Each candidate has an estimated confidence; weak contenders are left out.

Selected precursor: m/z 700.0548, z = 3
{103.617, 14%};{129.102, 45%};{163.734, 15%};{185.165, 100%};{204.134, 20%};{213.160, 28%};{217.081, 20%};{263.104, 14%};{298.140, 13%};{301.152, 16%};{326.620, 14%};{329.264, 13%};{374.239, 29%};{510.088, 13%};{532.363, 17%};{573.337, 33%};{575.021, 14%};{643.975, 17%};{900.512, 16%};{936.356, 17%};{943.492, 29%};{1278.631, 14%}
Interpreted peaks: no ion series assigned
Sequence: unknown
Measured neutral mass: 2097.143 Da

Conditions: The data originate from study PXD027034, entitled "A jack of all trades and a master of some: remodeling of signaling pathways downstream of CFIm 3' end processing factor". The sample was prepared from Homo sapiens. The spectra were recorded on Q Exactive HF.